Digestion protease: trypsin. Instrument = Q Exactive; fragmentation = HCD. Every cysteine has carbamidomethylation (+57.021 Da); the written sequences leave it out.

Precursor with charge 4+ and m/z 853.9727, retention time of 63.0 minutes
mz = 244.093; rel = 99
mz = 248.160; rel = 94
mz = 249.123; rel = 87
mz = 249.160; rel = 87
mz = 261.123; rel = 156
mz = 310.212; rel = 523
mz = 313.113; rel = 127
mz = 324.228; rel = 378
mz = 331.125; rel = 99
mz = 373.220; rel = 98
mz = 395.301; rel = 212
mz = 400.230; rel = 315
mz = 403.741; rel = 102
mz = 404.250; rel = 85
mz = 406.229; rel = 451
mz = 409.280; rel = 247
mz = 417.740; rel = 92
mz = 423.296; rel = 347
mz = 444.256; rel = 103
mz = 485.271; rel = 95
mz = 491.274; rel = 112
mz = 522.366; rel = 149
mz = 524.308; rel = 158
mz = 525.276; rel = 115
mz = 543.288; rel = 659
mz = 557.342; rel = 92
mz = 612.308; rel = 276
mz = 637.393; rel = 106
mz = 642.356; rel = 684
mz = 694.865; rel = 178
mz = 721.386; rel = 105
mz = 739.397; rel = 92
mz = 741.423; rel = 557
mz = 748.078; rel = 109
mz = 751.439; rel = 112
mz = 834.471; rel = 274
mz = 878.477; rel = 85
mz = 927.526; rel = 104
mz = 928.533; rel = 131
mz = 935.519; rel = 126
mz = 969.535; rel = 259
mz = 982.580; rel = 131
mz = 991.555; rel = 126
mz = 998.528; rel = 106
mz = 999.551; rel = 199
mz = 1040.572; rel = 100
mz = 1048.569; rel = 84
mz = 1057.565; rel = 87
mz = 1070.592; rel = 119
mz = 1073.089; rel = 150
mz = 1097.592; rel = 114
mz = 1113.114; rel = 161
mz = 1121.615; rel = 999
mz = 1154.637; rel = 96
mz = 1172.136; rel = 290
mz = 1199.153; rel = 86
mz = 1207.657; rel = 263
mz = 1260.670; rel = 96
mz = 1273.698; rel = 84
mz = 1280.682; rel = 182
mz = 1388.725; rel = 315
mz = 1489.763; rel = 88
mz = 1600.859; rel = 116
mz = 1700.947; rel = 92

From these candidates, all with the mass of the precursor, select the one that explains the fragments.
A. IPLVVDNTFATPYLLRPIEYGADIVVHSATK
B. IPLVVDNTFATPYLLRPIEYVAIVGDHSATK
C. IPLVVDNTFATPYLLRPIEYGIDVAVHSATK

Choice A (IPLVVDNTFATPYLLRPIEYGADIVVHSATK).

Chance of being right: 0.99
Annotation: 1121.615 (y20++) | 642.356 (y6) | 543.288 (y5) | 741.423 (y7) | 310.212 (PLV internal) | 406.229 (y4) | 324.228 (b3) | 423.296 (b4) | 1388.725 (y25++) | 1172.136 (y21++) | 834.471 (b8-H2O) | 1207.657 (y22++) | 969.535 (y9) | 409.280 (PLVV internal) | 395.301 (a4) | 999.551 (b9) | 524.308 (PLVVD internal) | 261.123 (PY internal) | 1073.089 (y19++) | 522.366 (b5) | 313.113 (DNT-H2O internal) | 991.555 (y18++) | 1070.592 (b10) | 525.276 (y5-H2O) | 1097.592 (y11) | 751.439 (b7) | 748.078 (y20+++) | 637.393 (b6) | 1040.572 (y10) | 244.093 (GAD internal) | 331.125 (DNT internal) | 485.271 (y9++) | 248.160 (y2) | 249.123 (TF internal) | 1199.153 (y22-NH3++) | 878.477 (y16++)